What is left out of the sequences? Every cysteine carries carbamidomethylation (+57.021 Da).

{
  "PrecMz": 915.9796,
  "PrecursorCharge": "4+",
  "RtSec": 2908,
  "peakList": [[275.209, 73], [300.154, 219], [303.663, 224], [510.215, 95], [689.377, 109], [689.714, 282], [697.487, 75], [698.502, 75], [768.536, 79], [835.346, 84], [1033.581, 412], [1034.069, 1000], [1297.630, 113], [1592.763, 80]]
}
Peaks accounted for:
275.209  y2 +KK
697.487  y6
768.536  y7 +A
1033.581  y19 2+
689.377  y19 3+
300.154  b3 +LAD
1297.630  b24 2+
Leading candidate: LADPINTHPNPNDPVPPGEELFTQGNQAPVLLKK
Confidence in the match: 0.60
Precursor neutral mass: 3659.889 Da

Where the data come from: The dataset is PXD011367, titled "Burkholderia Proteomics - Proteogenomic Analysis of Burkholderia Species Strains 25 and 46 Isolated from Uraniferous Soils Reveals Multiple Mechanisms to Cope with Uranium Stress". The sample material stems from Burkholderia sp. H5.7(2011). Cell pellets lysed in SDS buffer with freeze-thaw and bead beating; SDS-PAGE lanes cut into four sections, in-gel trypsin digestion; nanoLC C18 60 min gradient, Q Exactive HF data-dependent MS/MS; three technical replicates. Sample details: strain: SRS-46; genome: SAMN08567954; material: cells; treatment: uranyl nitrate; dose: 1000 µM uranium; time: 1 day; medium: 4 M medium with 0.04% yeast extract. Cleaved with trypsin.